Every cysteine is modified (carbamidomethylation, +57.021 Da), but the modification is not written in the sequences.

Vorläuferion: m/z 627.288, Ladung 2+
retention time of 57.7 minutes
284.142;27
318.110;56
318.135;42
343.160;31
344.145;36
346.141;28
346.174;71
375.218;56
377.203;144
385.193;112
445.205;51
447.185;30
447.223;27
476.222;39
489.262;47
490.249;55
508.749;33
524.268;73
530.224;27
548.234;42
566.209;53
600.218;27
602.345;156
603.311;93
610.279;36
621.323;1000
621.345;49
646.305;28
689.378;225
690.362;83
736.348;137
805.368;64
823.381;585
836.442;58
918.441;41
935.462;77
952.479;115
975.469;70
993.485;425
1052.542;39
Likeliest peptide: EMGLSDPFTEK
Confidence: very high, 99%
Alternative assignments: none found
Mods: none | Elemental formula: C54H84N12O20S | Intensity explained: 63% | Bonds covered: 7 of 10 | Neutral mass: 1252.561 Da | Residues whose order the peaks leave open: E1-M2, T9-K11
Annotated peaks: 318.110 -> b(3) | 346.174 -> internal-PFT | 377.203 -> y(3) | 447.185 -> internal-SDPF | 524.268 -> y(4) | 603.311 -> y(5)-H2O | 621.323 -> y(5) | 736.348 -> y(6) | 805.368 -> y(7)-H2O | 823.381 -> y(7) | 975.469 -> y(9)-H2O | 993.485 -> y(9)
Looks chimeric with: SDTDFSINDLK (2+), giving 489.262 -> y(4) | 566.209 -> b(5) | 602.345 -> y(5) | 689.378 -> y(6) | 836.442 -> y(7)

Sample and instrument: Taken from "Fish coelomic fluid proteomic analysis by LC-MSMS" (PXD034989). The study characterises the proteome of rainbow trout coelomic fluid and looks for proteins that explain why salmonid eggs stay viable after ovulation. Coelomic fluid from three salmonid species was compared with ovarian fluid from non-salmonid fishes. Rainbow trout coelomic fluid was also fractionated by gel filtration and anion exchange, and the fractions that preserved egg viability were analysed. Digestion: trypsin. The measurements were made on timsTOF Pro.